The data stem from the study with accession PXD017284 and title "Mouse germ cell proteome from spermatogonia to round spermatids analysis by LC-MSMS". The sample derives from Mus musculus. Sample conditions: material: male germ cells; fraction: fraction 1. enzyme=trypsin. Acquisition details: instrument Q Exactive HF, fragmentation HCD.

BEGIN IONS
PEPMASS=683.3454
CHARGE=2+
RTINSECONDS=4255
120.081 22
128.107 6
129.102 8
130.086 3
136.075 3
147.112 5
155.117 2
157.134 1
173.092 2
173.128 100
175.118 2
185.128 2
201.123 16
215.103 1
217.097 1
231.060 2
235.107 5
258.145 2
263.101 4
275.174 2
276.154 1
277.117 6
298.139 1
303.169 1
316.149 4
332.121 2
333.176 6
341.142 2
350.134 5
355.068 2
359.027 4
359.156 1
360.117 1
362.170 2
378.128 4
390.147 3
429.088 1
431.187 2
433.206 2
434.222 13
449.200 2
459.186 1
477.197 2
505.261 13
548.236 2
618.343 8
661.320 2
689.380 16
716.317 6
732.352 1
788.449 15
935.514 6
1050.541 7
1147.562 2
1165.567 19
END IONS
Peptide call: TVDN(+0.98)FVALATGEK, 99%
Modifications: deamidation on N4 | Elemental formula: C60H96N14O22 | Monoisotopic mass: 1364.6824 Da | Precursor error: -4.5 ppm | Bonds covered: 11 of 12 | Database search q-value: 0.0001 | Species: Mus musculus
Fragment assignments:
y1: 147.112
y2: 276.154
y3: 333.176
y4: 434.222
y5: 505.261
y6: 618.343
y7: 689.380
y8: 788.449
y9: 935.514
y10: 1050.541
y11: 1165.567
b2: 201.123
b3: 316.149
y1-H2O: 129.102
y1-NH3: 130.086
y2-H2O: 258.145
y11-H2O: 1147.562
b3-H2O: 298.139
a2: 173.128
int. AL-CO: 157.134
int. AT: 173.092
int. AL: 185.128
int. VD: 215.103
int. DN(+0.98): 231.060
int. N(+0.98)F-CO: 235.107
int. N(+0.98)F: 263.101
int. ATGE: 359.156
int. N(+0.98)FV: 362.170
int. DN(+0.98)F: 378.128
int. N(+0.98)FVA: 433.206
int. VDN(+0.98)F: 477.197
imm(F): 120.081